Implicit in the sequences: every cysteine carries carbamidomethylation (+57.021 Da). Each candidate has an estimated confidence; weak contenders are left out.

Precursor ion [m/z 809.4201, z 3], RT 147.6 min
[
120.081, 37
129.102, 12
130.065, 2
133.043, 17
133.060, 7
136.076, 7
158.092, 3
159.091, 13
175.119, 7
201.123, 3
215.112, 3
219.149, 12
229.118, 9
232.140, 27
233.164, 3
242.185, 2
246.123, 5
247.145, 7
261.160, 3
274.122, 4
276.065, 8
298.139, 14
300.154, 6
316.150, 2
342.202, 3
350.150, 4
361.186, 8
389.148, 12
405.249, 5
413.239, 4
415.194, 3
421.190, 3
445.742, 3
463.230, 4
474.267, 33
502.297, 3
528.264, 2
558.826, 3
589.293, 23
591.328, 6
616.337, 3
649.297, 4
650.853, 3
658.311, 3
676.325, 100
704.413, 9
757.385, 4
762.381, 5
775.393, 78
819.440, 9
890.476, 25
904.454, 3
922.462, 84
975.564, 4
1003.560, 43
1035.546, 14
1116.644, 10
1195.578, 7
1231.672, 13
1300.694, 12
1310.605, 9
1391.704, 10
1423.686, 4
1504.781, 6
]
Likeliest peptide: KLYWLDAILDCLFVSDLEGR - 0.99
Formula: C112H172N26O32S
Theoretical neutral mass: 2425.2352 Da
Error: +1.4 ppm
Intensity explained: 93%
From protein: Low-density lipoprotein receptor-related protein 2 (Lrp2, A2ARV4)
Position in protein: 3285-3304
Neutral mass: 2425.238 Da
Assigned peaks: imm F 120.08; imm C(cam) 133.04; imm Y 136.08; y1-NH3 158.09; imm W 159.09; y1 175.12; int. LD-CO 201.12; y2-NH3 215.11; int. FV-CO 219.15; int. LD 229.12; y2 232.14; int. LF-CO 233.16; b2 242.19; int. FV 247.15; int. LF 261.16; int. CL 274.12; int. DC 276.07; int. SDL-H2O 298.14; int. LDA 300.15; int. SDL 316.15; int. ILD 342.20; int. YW 350.15; y3 361.19; int. LDC 389.15; b3 405.25; int. LDAI 413.24; int. CLF 421.19; b7²⁺ 445.74; int. LYW 463.23; y4 474.27; b9²⁺ 558.83; y5 589.29; b4 591.33; b10²⁺ 616.34; y6-H2O 658.31; y6 676.33; b5 704.41; y7-H2O 757.39; y7 775.39; b6 819.44; b7 890.48; y8-H2O 904.45; y8 922.46; a8 975.56; b8 1003.56; y9 1035.55; b9 1116.64; y10 1195.58; b10 1231.67; y11 1310.61; b11 1391.70; y12 1423.69; b12 1504.78

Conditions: The biological material was derived from Mus musculus. Proteins were subjected to digestion with trypsin.